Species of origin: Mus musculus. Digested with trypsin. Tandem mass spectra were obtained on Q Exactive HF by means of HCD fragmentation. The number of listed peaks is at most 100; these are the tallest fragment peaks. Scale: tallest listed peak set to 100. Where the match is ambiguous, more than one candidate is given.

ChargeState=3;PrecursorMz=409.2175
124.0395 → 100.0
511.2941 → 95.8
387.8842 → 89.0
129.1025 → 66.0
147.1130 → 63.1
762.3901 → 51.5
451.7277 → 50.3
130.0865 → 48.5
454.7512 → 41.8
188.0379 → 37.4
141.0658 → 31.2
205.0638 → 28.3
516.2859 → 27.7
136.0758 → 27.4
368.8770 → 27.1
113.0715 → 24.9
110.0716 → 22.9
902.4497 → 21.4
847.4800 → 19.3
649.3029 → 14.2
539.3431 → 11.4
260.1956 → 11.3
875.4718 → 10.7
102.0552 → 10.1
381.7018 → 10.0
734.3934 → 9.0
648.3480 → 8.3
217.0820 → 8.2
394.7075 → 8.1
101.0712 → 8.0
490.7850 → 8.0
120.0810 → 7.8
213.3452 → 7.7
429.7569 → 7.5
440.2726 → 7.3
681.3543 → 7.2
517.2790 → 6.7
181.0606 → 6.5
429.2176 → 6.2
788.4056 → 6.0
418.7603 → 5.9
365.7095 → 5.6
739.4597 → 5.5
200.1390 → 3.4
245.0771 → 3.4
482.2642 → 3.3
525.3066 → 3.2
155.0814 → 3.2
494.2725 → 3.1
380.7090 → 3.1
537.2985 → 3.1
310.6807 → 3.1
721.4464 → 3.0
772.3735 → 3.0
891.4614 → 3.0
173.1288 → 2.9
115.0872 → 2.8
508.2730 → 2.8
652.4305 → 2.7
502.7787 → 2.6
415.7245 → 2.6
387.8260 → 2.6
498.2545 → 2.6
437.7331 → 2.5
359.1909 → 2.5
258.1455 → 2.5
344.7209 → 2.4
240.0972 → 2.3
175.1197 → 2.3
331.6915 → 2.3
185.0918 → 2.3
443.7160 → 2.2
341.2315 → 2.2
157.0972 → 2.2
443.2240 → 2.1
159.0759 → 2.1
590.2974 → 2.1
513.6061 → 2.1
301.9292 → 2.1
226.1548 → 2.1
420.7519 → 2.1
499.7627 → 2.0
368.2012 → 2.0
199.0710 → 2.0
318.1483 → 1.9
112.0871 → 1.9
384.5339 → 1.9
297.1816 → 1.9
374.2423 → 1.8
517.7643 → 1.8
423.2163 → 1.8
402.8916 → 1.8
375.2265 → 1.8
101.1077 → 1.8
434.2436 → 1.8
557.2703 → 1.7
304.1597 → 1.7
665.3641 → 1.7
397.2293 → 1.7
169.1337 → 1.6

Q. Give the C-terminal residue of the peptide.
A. K = lysine.

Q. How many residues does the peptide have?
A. It has 11 residues.

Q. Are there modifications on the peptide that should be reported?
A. Yes. Present: oxidation on M2.

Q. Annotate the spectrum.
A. 147.1130 [y1], 260.1956 [y2], 374.2423 [y3], 537.2985 [y4], 681.3543 [y6], 454.7512 [y8 2+], 511.2941 [y9 2+], 205.0638 [b2], 318.1483 [b3], 129.1025 [y1-H2O], 130.0865 [y1-NH3], 304.1597 [y5-NH3 2+], 891.4614 [y8-NH3], 502.7787 [y9-NH3 2+], 141.0658 [b2-CH4SO], 788.4056 [b8-CH4SO], 902.4497 [b9-CH4SO], 387.8842 [precursor-CH4SO 3+], 341.2315 [LAR internal], 101.1077 [imm. K], 112.0871 [imm. R-NH3], 136.0758 [imm. Y]

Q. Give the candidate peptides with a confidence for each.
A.
#1 GM[+15.9949]LARGSYNIK (99%)

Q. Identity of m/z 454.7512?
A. At m/z 454.7512: y8 2+, corresponding to the last 8 residues (ARGSYNIK), charge 2+.

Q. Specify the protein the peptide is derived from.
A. Rho GDP-dissociation inhibitor 1 (Arhgdia, Q99PT1), residues 168 to 178.

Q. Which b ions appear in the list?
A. b2 and b3.